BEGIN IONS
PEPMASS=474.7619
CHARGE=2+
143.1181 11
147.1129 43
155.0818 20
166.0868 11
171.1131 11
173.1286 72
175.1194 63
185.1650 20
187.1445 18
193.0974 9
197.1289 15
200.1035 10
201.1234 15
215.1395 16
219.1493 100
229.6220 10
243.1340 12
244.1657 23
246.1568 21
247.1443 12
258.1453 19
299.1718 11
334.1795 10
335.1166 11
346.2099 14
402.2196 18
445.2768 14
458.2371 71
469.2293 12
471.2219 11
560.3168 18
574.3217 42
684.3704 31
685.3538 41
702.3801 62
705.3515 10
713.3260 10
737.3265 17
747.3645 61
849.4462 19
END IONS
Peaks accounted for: 147.1129 is y1+; 346.2099 is y3+; 445.2768 is y4+; 574.3217 is y5+; 702.3801 is y6+; 849.4462 is y7+; 247.1443 is b2+; 258.1453 is y2-NH3+; 684.3704 is y6-H2O+; 685.3538 is y6-NH3+; 219.1493 is a2+; 299.1718 is int VAQ
Interpretation: VFQEVAQK [0.99]
Mods: none | Formula: C43H69N11O13 | Calculated monoisotopic mass: 947.5076 Da | Precursor error: +1.7 ppm

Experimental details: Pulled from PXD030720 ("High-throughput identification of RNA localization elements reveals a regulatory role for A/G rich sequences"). The sample was prepared from Mus musculus. Conditions of this sample: material: RNA pull-down eluate from differentiated neuronal cell lysate; extract: desthiobiotinylated RNA affinity purification. Protease for the digest: trypsin. Instrument used: Q Exactive HF. The software merged each recognised isotope cluster into one peak at charge 1.